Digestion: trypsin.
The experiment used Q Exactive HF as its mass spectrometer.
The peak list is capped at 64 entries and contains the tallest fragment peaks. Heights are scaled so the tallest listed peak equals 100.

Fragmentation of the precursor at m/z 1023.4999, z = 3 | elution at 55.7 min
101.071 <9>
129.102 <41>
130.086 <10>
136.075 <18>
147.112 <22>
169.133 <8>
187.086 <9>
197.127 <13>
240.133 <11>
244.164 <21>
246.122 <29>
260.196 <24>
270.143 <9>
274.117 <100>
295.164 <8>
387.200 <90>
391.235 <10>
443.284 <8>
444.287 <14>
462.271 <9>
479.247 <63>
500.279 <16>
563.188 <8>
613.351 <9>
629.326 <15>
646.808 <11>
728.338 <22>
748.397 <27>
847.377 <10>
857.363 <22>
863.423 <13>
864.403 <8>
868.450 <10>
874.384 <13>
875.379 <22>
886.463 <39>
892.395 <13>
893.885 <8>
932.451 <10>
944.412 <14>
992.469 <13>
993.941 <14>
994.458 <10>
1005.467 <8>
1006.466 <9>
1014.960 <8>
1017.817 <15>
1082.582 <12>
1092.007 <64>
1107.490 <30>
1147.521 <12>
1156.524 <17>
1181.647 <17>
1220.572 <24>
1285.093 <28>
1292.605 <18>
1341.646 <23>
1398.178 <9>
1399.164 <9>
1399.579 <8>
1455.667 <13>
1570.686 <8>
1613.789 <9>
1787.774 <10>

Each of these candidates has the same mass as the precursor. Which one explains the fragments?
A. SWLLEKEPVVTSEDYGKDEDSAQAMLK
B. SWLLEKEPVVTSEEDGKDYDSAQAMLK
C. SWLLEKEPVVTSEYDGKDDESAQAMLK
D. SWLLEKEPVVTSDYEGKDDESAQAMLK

(A)
Matched ions (b and y): 30 for A, 23 for B, 26 for C and 25 for D.

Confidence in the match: 99%
Peak annotations:
101.071  imm Q
129.102  y1-H2O
130.086  y1-NH3
136.075  imm Y
147.112  y1
169.133  int. PV-CO
197.127  int. PV
246.122  a2
260.196  y2
274.117  b2
387.200  b3
391.235  y3
462.271  y4
500.279  b4
629.326  b5
646.808  y12++
728.338  y13++
748.397  y7
863.423  y8
868.450  b7-H2O
886.463  b7
893.885  y16++
932.451  y25+++
944.412  y17++
992.469  y9
993.941  y18++
1017.817  precursor-NH3+++
1082.582  b9
1092.007  y20++
1107.490  y10
1147.521  y21-H2O++
1156.524  y21++
1181.647  b10
1220.572  y22++
1285.093  y23++
1292.605  y12
1341.646  y24++
1398.178  y25++
1455.667  y13
1570.686  y14
1613.789  b14